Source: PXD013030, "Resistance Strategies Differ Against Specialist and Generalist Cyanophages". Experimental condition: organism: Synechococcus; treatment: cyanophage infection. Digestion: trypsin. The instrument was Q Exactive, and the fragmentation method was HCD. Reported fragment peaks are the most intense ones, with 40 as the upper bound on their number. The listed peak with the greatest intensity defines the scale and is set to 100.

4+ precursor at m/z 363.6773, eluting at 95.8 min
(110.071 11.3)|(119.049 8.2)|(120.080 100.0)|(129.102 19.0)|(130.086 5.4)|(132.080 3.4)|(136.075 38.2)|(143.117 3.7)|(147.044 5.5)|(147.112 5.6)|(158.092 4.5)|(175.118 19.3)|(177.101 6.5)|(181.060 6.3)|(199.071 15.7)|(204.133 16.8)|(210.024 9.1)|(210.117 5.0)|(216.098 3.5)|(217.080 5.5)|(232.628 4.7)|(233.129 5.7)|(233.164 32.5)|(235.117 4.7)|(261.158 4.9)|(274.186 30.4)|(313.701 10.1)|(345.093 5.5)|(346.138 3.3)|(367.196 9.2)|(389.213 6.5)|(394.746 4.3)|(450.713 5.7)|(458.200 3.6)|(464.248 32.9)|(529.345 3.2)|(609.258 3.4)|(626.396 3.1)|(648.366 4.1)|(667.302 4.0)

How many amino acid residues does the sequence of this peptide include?
11 amino acid residues.

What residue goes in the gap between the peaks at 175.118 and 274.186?
The gap equals 99.068 and corresponds to valine (V), which has a residue mass of 99.068.

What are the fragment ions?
[(175.12, "y1"), (274.19, "y2"), (389.21, "y3"), (667.30, "y5"), (450.71, "b7++"), (158.09, "y1-NH3"), (458.20, "y7-NH3++"), (110.07, "Imm-H"), (136.08, "Imm-Y")]

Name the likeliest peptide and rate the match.
YKIDQHDYDVR
Confidence: 0.99

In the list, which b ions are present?
b7.

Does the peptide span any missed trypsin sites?
Cleavage did not occur after K2; the total is 1.

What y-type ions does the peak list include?
y1, y2, y3 and y5.